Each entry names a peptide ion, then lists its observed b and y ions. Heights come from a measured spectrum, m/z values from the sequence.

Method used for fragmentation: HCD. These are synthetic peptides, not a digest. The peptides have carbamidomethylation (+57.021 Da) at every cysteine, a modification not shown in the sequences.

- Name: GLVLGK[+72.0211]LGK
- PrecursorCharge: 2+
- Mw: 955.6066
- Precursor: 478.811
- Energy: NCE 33
m/z	abundance	annotation
147.113	767	y1
171.113	5361	b2
204.134	2086	y2
270.181	3408	b3
317.218	3752	y3
344.224	316	y6(2+)
383.265	137	b4
393.758	110	y7(2+)
517.334	1079	y4
574.356	10000	y5
640.403	69	b6
687.440	9790	y6
786.508	3789	y7

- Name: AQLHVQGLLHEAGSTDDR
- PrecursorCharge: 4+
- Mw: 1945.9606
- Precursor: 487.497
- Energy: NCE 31
m/z	abundance	annotation
175.119	6738	y1
200.103	4302	b2
225.627	118	b4(2+)
253.614	227	y4(2+)
275.161	870	b5(2+)
290.146	10000	y2
297.130	140	y5(2+)
313.187	388	b3
325.641	198	y6(2+)
405.173	3457	y3
409.560	469	b11(3+)
424.206	323	y12(3+)
452.246	1093	b13(3+)
480.785	482	b9(2+)
494.210	2434	y9(2+)
506.221	1326	y4
545.601	3677	y15(3+)
549.314	1001	b5
550.752	712	y10(2+)
583.296	3330	y16(3+)
593.253	1431	y5
613.836	138	b11(2+)
625.982	324	y17(3+)
635.805	1615	y12(2+)
650.274	4771	y6
677.865	673	b13(2+)
699.834	1142	y13(2+)
721.311	5537	y7
721.381	782	b14(2+)
749.368	4983	y14(2+)
817.898	406	y15(2+)
847.478	57	b8
850.354	6821	y8
960.562	92	b9
987.413	475	y9
1100.497	270	y10
1213.581	121	y11
1270.602	63	y12

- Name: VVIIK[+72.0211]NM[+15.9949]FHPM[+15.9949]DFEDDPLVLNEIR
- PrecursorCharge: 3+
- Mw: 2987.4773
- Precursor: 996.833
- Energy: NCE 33
m/z	abundance	annotation
175.119	1643	y1
199.144	8760	b2
288.203	1393	y2
312.228	4111	b3
417.246	135	y3
425.312	323	b4
477.293	284	y8(2+)
531.289	1103	y4
592.320	389	y10(2+)
644.373	2725	y5
743.441	1644	y6
856.525	724	y7
909.933	425	y15(2+)
953.578	10000	y8
978.462	405	y16(2+)
1068.605	1697	y9
1182.535	871	y19(2+)
1183.632	522	y10
1282.593	983	y20(2+)
1312.674	573	y11
1339.135	388	y21(2+)
1395.677	327	y22(2+)
1459.743	973	y12
1574.770	523	y13
1818.858	1298	y15

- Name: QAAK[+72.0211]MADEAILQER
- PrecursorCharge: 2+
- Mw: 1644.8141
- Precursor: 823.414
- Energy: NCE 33
m/z	abundance	annotation
175.119	7075	y1
271.140	3054	b3
304.162	2983	y2
432.220	3931	y3
545.304	8413	y4
658.388	2891	y5
729.425	3345	y6
858.468	4072	y7
973.495	6123	y8
1044.532	10000	y9

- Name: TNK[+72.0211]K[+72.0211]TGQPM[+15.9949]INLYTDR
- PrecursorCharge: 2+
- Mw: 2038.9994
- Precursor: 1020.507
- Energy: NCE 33
m/z	abundance	annotation
175.119	4712	y1
216.098	825	b2
290.146	1367	y2
391.194	2460	y3
416.214	10000	b3
554.257	3447	y4
616.330	1467	b4
667.341	906	y5
717.378	721	b5
781.384	3547	y6
894.468	790	y7
902.458	753	b7
1138.556	8926	y9
1259.630	4644	b10
1266.615	687	y10
1323.636	2676	y11
1424.684	2634	y12

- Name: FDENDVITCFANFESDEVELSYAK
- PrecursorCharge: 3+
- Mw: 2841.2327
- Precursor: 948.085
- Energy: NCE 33
m/z	abundance	annotation
147.113	3013	y1
218.150	3145	y2
263.103	3389	b2
381.213	3093	y3
392.145	1743	b3
468.245	5312	y4
581.329	3062	y5
621.215	4014	b5
710.372	3391	y6
720.284	2335	b6
809.440	3000	y7
833.368	1388	b7
938.483	2477	y8
1053.510	3579	y9
1140.542	10000	y10
1269.584	4451	y11
1416.653	2080	y12
1530.696	1897	y13

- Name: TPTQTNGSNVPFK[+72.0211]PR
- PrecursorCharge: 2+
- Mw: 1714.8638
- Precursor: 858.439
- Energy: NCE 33
m/z	abundance	annotation
175.119	1578	y1
199.108	2888	b2
272.172	5010	y2
300.155	1265	b3
428.214	1554	b4
472.288	3589	y3
529.262	488	b5
619.356	370	y4
716.409	10000	y5
815.477	1462	y6
901.401	241	b9
929.520	970	y7
1016.552	829	y8
1073.574	3123	y9